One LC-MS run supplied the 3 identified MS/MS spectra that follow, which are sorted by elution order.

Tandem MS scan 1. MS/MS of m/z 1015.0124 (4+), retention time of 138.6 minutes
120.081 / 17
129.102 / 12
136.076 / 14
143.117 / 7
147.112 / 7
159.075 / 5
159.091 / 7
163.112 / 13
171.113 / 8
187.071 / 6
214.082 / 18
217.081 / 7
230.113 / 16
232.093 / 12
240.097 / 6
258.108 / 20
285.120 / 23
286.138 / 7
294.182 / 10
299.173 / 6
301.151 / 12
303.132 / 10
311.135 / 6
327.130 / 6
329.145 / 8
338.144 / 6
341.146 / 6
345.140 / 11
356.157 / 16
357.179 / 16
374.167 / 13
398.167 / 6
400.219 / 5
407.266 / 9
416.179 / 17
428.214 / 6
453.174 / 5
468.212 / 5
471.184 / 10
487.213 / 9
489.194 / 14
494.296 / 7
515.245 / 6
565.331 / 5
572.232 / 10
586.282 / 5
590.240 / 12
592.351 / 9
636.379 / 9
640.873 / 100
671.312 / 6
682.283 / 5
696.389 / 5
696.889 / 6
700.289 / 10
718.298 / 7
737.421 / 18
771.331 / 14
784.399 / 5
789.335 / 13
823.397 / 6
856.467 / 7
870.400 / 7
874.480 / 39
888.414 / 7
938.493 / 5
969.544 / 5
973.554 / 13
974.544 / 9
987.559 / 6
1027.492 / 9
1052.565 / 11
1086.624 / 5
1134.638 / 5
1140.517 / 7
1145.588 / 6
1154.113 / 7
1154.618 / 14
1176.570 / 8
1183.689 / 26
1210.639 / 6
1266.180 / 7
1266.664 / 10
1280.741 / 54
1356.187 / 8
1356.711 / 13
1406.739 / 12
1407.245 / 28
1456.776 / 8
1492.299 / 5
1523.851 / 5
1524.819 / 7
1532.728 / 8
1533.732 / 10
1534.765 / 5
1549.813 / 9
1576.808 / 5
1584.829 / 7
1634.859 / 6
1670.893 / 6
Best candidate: SGSAADTQAVADAVTYQLGFHSIELN(deam)EPPLVHTAASLFK, 85%; or another sequence or form, 15%
Ion assignments:
* 120.081 = imm. F
* 129.102 = y1-H2O
* 136.076 = imm. Y
* 143.117 = AV-CO internal
* 147.112 = y1
* 159.075 = SA internal
* 171.113 = AV internal
* 187.071 = AD internal
* 214.082 = b3-H2O
* 217.081 = DT internal
* 230.113 = TQ internal
* 232.093 = b3
* 258.108 = AAD internal
* 285.120 = b4-H2O
* 294.182 = y2
* 299.173 = QAV internal
* 301.151 = TQA internal
* 303.132 = b4
* 327.130 = DTQ-H2O internal
* 345.140 = DTQ internal
* 356.157 = b5-H2O
* 357.179 = AVAD internal
* 374.167 = b5
* 400.219 = TQAV internal
* 407.266 = y3
* 416.179 = ADTQ internal
* 471.184 = b6-H2O
* 489.194 = b6
* 494.296 = y4
* 565.331 = y5
* 572.232 = b7-H2O
* 590.240 = b7
* 592.351 = y11^2
* 636.379 = y6
* 640.873 = y12^2
* 696.389 = y13-H2O^2
* 696.889 = y13-NH3^2
* 700.289 = b8-H2O
* 718.298 = b8
* 737.421 = y7
* 771.331 = b9-H2O
* 789.335 = b9
* 856.467 = y8-H2O
* 870.400 = b10-H2O
* 874.480 = y8
* 888.414 = b10
* 938.493 = y25^3
* 973.554 = y9
* 1052.565 = y19^2
* 1086.624 = y10
* 1145.588 = y21-H2O^2
* 1154.618 = y21^2
* 1183.689 = y11
* 1266.180 = y23-H2O^2
* 1266.664 = y23-NH3^2
* 1280.741 = y12
* 1356.711 = y24^2
* 1407.245 = y25^2
* 1456.776 = y26^2
* 1492.299 = y27^2
* 1524.819 = y14
* 1533.732 = b30-H2O^2
* 1549.813 = y28^2
* 1576.808 = y29-NH3^2
* 1634.859 = y30^2

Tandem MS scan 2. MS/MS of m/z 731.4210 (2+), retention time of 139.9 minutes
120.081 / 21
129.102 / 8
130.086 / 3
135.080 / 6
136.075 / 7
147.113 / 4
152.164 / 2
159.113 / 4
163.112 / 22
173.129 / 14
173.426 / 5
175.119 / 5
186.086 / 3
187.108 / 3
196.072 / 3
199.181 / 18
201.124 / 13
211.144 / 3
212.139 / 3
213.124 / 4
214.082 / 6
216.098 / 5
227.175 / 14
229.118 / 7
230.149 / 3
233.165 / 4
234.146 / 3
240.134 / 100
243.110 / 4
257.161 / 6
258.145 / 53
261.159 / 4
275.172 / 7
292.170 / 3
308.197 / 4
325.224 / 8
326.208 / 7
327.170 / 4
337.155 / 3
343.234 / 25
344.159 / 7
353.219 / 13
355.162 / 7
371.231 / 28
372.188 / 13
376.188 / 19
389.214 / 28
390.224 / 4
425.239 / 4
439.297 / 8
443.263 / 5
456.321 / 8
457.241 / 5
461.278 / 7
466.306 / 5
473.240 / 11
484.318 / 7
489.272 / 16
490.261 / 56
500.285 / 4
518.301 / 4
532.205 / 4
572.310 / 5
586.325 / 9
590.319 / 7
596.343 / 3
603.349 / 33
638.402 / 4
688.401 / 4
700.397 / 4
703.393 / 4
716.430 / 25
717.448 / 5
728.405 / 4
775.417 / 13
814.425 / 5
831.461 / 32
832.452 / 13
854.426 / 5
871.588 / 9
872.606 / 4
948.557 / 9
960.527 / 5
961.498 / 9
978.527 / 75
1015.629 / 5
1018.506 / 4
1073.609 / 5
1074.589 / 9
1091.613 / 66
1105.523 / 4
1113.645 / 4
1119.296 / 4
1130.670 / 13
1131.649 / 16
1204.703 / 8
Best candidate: GSLILFDILTNQK, 99%
Ion assignments:
* 120.081 = imm. F
* 129.102 = y1-H2O
* 130.086 = y1-NH3
* 147.113 = y1
* 173.129 = SL-CO internal
* 199.181 = LI-CO internal
* 201.124 = SL internal
* 216.098 = TN internal
* 227.175 = LI internal
* 229.118 = DI internal
* 230.149 = a3
* 233.165 = LF-CO internal
* 240.134 = b3-H2O
* 243.110 = NQ internal
* 257.161 = y2-H2O
* 258.145 = b3
* 261.159 = LF internal
* 275.172 = y2
* 343.234 = a4
* 344.159 = TNQ internal
* 353.219 = b4-H2O
* 371.231 = b4
* 372.188 = y3-NH3
* 376.188 = LFD internal
* 389.214 = y3
* 456.321 = a5
* 457.241 = LTNQ internal
* 466.306 = b5-H2O
* 473.240 = y4-NH3
* 484.318 = b5
* 489.272 = ILFD internal
* 490.261 = y4
* 586.325 = y5-NH3
* 603.349 = y5
* 716.430 = y6
* 728.405 = b7-H2O
* 814.425 = y7-NH3
* 831.461 = y7
* 960.527 = y8-H2O
* 961.498 = y8-NH3
* 978.527 = y8
* 1074.589 = y9-NH3
* 1091.613 = y9
* 1204.703 = y10

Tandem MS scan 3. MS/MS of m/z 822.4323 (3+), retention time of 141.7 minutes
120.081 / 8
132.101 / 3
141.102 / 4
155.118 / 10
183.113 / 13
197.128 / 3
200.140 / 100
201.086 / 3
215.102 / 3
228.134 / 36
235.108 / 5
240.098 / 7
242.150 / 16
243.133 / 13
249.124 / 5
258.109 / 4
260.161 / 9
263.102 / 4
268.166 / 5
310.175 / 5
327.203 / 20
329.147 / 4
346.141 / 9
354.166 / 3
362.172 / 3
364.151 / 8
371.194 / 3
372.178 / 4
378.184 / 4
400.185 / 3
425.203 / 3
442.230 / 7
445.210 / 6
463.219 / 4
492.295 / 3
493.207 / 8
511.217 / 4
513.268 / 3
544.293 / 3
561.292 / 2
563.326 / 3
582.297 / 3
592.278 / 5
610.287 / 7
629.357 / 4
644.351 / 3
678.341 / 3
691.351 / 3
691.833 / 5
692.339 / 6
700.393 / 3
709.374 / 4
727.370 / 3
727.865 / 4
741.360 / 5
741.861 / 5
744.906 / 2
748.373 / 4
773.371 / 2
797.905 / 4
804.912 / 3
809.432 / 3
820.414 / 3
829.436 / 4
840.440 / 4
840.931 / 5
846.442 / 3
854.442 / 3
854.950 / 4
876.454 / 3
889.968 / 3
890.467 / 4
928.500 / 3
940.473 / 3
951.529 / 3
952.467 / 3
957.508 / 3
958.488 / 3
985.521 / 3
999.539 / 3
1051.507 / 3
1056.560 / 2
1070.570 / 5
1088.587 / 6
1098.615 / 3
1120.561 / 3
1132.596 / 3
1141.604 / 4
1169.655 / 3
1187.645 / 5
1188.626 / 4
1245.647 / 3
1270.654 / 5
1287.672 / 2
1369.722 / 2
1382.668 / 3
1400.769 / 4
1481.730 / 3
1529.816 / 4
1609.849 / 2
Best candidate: NLVDFTFVENVVHGHILAAEQL, 99%
Ion assignments:
* 120.081 = imm. F
* 132.101 = y1
* 200.140 = a2
* 201.086 = AE internal
* 215.102 = VD internal
* 228.134 = b2
* 235.108 = DF-CO internal
* 240.098 = EQ-H2O internal
* 242.150 = y2-H2O
* 243.133 = y2-NH3
* 249.124 = FT internal
* 258.109 = EQ internal
* 260.161 = y2
* 263.102 = DF internal
* 310.175 = b3-NH3
* 327.203 = b3
* 329.147 = AEQ internal
* 346.141 = DFT-H2O internal
* 362.172 = VDF internal
* 364.151 = DFT internal
* 371.194 = y3-H2O
* 372.178 = y3-NH3
* 400.185 = AAEQ internal
* 425.203 = b4-NH3
* 442.230 = b4
* 463.219 = VDFT internal
* 511.217 = DFTF internal
* 513.268 = y5-H2O
* 951.529 = y9
* 1070.570 = y10-H2O
* 1088.587 = y10
* 1169.655 = y11-H2O
* 1187.645 = y11
* 1400.769 = y13
* 1529.816 = y14

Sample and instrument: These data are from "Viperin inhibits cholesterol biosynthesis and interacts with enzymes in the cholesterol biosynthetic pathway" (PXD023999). Sample source (organism): Homo sapiens. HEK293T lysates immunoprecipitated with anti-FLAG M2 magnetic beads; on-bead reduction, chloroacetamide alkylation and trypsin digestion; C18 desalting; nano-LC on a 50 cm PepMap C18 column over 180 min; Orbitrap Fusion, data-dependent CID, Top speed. Sample details: strain: HEK293T; material: cells; genotype: 3x-FLAG-viperin overexpression; treatment: anti-FLAG pull-down; extract: anti-FLAG immunoprecipitation. Peptides were generated by digestion with trypsin. For these measurements the instrument was Orbitrap Fusion and fragmentation was done by HCD.